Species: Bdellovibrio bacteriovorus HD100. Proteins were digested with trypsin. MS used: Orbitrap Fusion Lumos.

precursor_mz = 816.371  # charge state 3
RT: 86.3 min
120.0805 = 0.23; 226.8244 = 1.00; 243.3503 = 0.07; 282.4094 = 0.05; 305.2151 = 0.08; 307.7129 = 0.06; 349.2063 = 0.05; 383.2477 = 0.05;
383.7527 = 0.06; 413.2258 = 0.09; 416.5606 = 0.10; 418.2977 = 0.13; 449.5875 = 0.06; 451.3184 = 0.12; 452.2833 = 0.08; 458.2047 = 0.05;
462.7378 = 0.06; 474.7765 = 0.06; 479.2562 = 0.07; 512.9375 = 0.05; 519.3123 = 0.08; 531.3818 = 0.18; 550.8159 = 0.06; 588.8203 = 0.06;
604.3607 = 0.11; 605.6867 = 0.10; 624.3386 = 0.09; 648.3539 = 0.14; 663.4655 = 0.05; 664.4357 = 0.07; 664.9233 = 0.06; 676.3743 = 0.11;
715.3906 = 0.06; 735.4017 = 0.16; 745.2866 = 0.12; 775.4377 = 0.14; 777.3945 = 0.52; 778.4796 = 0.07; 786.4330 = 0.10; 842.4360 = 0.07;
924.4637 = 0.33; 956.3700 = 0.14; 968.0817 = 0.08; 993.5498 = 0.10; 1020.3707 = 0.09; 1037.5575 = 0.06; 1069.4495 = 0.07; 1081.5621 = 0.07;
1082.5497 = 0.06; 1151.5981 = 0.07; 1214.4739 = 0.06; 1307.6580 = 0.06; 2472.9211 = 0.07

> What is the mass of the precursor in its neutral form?
2446.091 Da = 3 × (m/z − 1.00728).

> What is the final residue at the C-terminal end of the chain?
R (arginine).

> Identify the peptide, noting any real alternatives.
(+304.21)-DVEEFLNYLDDM(+15.99)DDTHR
Estimated confidence: very strong, 99%

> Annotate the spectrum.
y3+ (413.2258) | y8+ (1020.3707) | b2+ (519.3123) | b3+ (648.3539) | b4+ (777.3945) | b5+ (924.4637) | b6+ (1037.5575) | b7+ (1151.5981) | y8-CH4SO+ (956.3700) | y9-CH4SO+ (1069.4495) | F immonium (120.0805) | cleaved tag (305.2151)

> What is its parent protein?
Probable transcriptional regulatory protein Bd1964 (Bd1964, P62033), residues 211 to 227.

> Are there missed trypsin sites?
Zero.

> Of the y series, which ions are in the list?
y3 and y8.